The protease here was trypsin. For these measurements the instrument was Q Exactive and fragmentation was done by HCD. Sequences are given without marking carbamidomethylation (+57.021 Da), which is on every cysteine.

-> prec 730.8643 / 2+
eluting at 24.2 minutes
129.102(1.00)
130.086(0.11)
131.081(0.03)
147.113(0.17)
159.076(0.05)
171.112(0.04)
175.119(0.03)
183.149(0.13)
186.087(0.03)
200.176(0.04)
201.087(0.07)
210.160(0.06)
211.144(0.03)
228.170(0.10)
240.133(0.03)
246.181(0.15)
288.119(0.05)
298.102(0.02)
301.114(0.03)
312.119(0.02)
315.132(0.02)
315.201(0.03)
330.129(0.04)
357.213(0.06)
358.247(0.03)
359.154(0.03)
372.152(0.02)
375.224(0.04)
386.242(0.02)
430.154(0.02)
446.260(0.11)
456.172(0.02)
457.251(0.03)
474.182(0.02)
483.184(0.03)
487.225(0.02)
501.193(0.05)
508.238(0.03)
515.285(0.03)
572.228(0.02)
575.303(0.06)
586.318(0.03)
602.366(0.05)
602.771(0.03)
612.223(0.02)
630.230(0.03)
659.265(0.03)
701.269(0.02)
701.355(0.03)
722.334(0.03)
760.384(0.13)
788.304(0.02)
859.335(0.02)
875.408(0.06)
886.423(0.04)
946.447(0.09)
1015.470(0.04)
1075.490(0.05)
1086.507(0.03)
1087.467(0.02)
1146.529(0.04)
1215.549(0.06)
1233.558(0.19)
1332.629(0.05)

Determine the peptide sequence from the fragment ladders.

With a charge of 2+, the precursor at m/z 730.8643 amounts to 1459.714 Da as a neutral molecule.

y ions: C-terminus first, starting mass water plus a proton (19.018):
y1 147.113: +128.095 = K
y2 246.181: +99.068 = V
y3 375.224: +129.043 = E
y4 446.260: +71.036 = A
y5 575.303: +129.043 = E
y7 760.384: +185.081 = a gap that could be A + N, or G + Q
y8 875.408: +115.024 = D
y9 946.447: +71.039 = A
y10 1075.490: +129.043 = E
y11 1146.529: +71.039 = A
y12 1233.558: +87.029 = S
y13 1332.629: +99.071 = V
Gap from the last y ion to MH+: 128.09 = K

b ladder as read from the N-terminus, with a proton (1.007) as the base:
b2 228.170: +227.163 = a gap that could be K + V
b3 315.201: +87.031 = S
b4 386.242: +71.041 = A
b5 515.285: +129.043 = E
b6 586.318: +71.033 = A
b ion 886.423: +300.105 = a gap that could be H + Y, or N + W
b ion 1015.470: +129.047 = E
b ion 1086.507: +71.037 = A
b ion 1215.549: +129.042 = E
MH+ - H2O - last b ion: 227.16 = a gap that could be K + V

Together the steps give KVSAEAD[185.081 Da]EAEVK, with each open stretch written as its mass.

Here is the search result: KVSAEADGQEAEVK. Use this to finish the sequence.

The gap of 185.081 is GQ, calculated 185.080.
Total: 1459.715 Da calculated, 1459.714 Da from the precursor.

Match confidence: 0.99
Peak assignments: 129.102: y1-H2O | 130.086: y1-NH3 | 131.081: internal SA-CO | 147.113: y1 | 159.076: internal SA | 186.087: internal GQ | 200.176: a2 | 201.087: internal AE | 210.160: b2-H2O | 211.144: b2-NH3 | 228.170: b2 | 246.181: y2 | 288.119: internal SAE | 301.114: internal DGQ | 312.119: internal EAE-H2O | 315.132: internal GQE | 315.201: b3 | 330.129: internal EAE | 357.213: y3-H2O | 358.247: a4 | 359.154: internal SAEA | 372.152: internal ADGQ | 375.224: y3 | 386.242: b4 | 430.154: internal DGQE | 446.260: y4 | 508.238: b10²⁺ | 515.285: b5 | 575.303: y5 | 586.318: b6 | 760.384: y7 | 875.408: y8 | 886.423: b9 | 946.447: y9 | 1015.470: b10 | 1075.490: y10 | 1086.507: b11 | 1146.529: y11 | 1215.549: b12 | 1233.558: y12 | 1332.629: y13